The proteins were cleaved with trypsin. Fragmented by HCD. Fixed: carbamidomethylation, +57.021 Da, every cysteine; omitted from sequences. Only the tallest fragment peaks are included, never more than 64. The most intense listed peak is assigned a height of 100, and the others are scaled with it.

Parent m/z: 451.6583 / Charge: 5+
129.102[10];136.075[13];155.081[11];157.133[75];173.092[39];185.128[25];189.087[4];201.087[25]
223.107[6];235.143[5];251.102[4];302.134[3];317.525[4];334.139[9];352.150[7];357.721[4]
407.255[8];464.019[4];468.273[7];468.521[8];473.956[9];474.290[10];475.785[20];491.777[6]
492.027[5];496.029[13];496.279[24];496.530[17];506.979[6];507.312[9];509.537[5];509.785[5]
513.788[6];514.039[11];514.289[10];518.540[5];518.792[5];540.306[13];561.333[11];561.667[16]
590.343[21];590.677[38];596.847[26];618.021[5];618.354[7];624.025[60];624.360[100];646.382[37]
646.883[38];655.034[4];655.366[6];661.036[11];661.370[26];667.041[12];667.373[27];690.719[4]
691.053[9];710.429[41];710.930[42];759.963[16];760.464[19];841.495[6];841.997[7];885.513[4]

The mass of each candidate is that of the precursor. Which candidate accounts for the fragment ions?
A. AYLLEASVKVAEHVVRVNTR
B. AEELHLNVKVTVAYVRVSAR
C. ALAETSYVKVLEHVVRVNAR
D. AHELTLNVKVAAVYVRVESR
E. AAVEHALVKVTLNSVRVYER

Chosen: C (ALAETSYVKVLEHVVRVNAR). The matched b and y ions number 0 for A, 3 for B, 18 for C, 1 for D and 0 for E.

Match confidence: 0.99
Assigned peaks: 357.721 (y6++), 407.255 (y7++), 475.785 (y8++), 317.525 (y8+++), 540.306 (y9++), 596.847 (y10++), 646.382 (y11++), 710.429 (y12++), 473.956 (y12+++), 759.963 (y13++), 506.979 (y13+++), 841.495 (y14++), 561.333 (y14+++), 590.343 (y15+++), 624.025 (y16+++), 667.041 (y17+++), 690.719 (y18+++), 185.128 (b2), 157.133 (a2), 173.092 (internal AE-CO), 189.087 (internal TS), 201.087 (internal AE), 223.107 (internal SY-CO), 251.102 (internal SY), 302.134 (internal AET), 334.139 (internal TSY-H2O), 352.150 (internal TSY), 136.075 (immonium Y), 474.290 (y12+++ iso1), 507.312 (y13+++ iso1), 561.667 (y14+++ iso1), 590.677 (y15+++ iso1), 624.360 (y16+++ iso1), 646.883 (y11++ iso1), 691.053 (y18+++ iso1), 710.930 (y12++ iso1), 760.464 (y13++ iso1), 841.997 (y14++ iso1)